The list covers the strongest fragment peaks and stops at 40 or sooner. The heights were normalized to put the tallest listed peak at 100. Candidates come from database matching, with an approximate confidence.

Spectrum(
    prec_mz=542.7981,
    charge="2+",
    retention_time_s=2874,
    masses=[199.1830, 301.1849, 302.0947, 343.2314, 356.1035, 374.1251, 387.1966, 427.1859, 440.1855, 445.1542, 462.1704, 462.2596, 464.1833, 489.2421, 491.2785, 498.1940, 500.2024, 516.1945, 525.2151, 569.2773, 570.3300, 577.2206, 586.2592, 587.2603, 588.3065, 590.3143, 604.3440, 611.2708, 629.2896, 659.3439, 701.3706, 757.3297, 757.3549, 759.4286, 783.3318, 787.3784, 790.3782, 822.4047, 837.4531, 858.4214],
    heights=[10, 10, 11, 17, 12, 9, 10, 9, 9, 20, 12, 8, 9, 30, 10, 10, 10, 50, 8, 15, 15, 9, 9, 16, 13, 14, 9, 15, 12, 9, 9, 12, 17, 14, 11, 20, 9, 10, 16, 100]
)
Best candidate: IIAAEEDVPK - strong
Molecular formula: C48H81N11O17
Precursor error: +0.4 ppm
Explained intensity: 27%
Bond coverage: 3 of 9
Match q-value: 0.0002
Protein match: Small ribosomal subunit protein uS9m (mrps9, O14006)
Residues: 65-74
Species: Schizosaccharomyces pombe
Observed mass: 1083.582 Da
Explained peaks: a2 = 199.1830, y3 = 343.2314, AEED internal = 445.1542, y7 = 787.3784, y8 = 858.4214

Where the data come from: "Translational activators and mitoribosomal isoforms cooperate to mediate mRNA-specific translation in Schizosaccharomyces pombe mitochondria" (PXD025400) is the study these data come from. In terms of species, the sample is from Schizosaccharomyces pombe 927. Enzymatic digestion was performed using trypsin. Mass spectrometer used: timsTOF Pro.